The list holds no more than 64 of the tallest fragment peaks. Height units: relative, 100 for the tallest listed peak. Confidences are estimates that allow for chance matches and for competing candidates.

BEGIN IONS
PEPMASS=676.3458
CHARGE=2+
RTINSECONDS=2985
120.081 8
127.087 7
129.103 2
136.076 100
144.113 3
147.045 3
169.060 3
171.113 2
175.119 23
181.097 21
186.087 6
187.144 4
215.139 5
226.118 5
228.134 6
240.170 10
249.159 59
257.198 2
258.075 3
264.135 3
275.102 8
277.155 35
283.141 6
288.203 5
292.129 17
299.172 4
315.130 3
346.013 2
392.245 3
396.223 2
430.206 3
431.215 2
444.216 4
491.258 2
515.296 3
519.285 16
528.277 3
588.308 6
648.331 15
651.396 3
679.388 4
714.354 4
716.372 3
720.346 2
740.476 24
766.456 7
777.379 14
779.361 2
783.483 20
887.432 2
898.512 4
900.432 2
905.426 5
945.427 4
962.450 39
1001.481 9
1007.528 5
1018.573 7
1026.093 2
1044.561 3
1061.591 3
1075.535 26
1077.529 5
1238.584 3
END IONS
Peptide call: LYLGQEEGSSLR
How sure: 0.99
Mods: none
Molecular formula: C58H94N16O21
Calculated mass: 1350.6779 Da
Matched intensity: 59%
Bonds covered: 9 of 11
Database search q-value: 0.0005
Organism: Salpingoeca rosetta
Observed mass: 1350.677 Da
Identified fragments:
ion	m/z
imm(Y)	136.076
int LG	171.113
y1	175.119
int GQ	186.087
a2	249.159
b2	277.155
y2	288.203
int LGQ	299.172
int GQE	315.130
y8-H2O 2+	444.216
y5	519.285
y6	648.331
y7	777.379
y8-H2O	887.432
y8	905.426
y9-NH3	945.427
y9	962.450
y10	1075.535
y11	1238.584

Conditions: Proteins were proteolysed with trypsin.